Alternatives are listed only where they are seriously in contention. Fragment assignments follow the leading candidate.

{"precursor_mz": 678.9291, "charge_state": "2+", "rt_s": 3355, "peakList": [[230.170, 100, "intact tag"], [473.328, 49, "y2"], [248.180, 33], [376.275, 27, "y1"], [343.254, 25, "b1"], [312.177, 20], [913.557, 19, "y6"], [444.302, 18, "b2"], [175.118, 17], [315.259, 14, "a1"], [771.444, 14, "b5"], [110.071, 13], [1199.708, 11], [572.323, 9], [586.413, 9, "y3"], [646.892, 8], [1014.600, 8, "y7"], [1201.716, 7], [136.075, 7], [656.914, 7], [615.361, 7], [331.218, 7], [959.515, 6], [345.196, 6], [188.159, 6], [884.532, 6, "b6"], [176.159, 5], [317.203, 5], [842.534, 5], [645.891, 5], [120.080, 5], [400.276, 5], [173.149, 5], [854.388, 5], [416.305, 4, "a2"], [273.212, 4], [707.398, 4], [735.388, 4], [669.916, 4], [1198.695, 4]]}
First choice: (tmt)-ITPTELPK(tmt)
How sure: near certain, 99%
Calculated monoisotopic mass: 1355.8430 Da | Error: +0.5 ppm | Bonds covered: 5 of 7 | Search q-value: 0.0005 | From protein: Intersectin-1 (Itsn1, Q9Z0R4) | Residues: 1136-1143 | Taxon: Mus musculus | Order not fixed by the main ion series: P3-E5

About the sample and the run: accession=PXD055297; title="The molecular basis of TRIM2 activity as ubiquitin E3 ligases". Organisms in this study: Homo sapiens and Mus musculus. Conditions of this sample: method: TMT isobaric labelling, high pH reversed-phase fractionation, nanoLC-MS/MS DDA; fraction: fraction 3. The sample was digested using trypsin. Tandem mass spectra were obtained by HCD.